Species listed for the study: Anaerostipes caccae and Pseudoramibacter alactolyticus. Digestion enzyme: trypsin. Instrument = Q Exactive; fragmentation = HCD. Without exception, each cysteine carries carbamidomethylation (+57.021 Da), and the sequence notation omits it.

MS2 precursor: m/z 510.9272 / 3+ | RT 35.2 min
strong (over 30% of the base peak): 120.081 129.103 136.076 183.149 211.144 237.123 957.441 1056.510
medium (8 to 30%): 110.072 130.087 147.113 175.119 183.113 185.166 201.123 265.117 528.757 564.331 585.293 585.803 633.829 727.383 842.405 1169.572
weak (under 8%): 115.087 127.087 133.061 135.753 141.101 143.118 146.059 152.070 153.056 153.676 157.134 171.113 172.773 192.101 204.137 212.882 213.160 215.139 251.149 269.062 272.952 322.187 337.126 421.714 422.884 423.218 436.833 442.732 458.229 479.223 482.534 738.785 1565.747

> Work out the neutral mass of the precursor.
The expression (m/z − 1.00728) × 3 evaluates to 1529.760 Da.

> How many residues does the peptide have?
Residue count: 12.

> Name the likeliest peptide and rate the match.
TYPLVDDYNKFR
How sure: very strong

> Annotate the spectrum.
175.119 y(1) | 322.187 y(2) | 564.331 y(4) | 727.383 y(5) | 842.405 y(6) | 421.714 y(6)^2+ | 957.441 y(7) | 479.223 y(7)^2+ | 1056.510 y(8) | 528.757 y(8)^2+ | 1169.572 y(9) | 585.293 y(9)^2+ | 633.829 y(10)^2+ | 422.884 y(10)^3+ | 265.117 b(2) | 237.123 a(2) | 183.149 int. PL-CO | 185.166 int. LV-CO | 211.144 int. PL | 213.160 int. LV | 120.081 imm F | 136.076 imm Y | 423.218 y(10)^3+ iso1